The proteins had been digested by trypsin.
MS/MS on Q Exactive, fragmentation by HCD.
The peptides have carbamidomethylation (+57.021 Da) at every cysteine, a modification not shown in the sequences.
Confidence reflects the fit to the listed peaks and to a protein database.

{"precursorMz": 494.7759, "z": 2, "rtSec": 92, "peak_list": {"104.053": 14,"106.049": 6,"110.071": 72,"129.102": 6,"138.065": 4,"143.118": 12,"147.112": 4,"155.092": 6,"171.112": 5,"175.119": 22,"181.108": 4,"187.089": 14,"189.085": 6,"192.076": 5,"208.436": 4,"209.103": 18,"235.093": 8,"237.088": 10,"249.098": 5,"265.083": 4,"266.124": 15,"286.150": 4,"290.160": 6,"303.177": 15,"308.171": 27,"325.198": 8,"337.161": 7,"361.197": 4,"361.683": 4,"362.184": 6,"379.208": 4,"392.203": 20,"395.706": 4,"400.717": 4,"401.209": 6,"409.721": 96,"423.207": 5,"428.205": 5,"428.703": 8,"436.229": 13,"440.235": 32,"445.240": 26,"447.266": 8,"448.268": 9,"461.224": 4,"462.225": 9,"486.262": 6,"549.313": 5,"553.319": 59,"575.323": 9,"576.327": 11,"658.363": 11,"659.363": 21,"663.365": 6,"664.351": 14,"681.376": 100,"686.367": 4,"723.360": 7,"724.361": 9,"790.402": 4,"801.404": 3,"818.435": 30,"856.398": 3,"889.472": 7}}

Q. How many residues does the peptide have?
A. A total of 8 residues.

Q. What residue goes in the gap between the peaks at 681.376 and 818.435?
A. The gap amounts to 137.059; the matching residue is histidine (H) at residue mass 137.059.

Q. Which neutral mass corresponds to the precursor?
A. By the relation M = (m/z − 1.00728) × 2, M is 987.537 Da.

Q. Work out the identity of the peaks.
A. y1 +R at 175.119, y2 +Q at 303.177, y3 +H at 440.235, y4 +L at 553.319, y5 +Q at 681.376, y6 +H at 818.435, y6(2+) at 409.721, y7 +A at 889.472, y7(2+) at 445.240, b2 +VA at 171.112, b3 +H at 308.171, b4 +Q at 436.229, b5 +L at 549.313, b6 +H at 686.367, y2-NH3 at 286.150, y3-NH3 at 423.207, y5-NH3 at 664.351, y6-NH3 at 801.404, y6-NH3(2+) at 401.209, b3-H2O at 290.160, a2 at 143.118, parent-NH3(2+) at 486.262, AH-CO internal at 181.108, AH internal at 209.103, HQ internal at 266.124, AHQ internal at 337.161, HQL internal at 379.208, imm H at 110.071

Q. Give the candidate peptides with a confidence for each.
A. VAHQLHQR, firm

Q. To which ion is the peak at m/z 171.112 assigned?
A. The annotation at m/z 171.112 is b2, which stands for the first 2 residues (VA), charge 1+.

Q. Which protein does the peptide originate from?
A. Sushi domain-containing protein 2 (SUSD2, Q9UGT4), residues 707 to 714.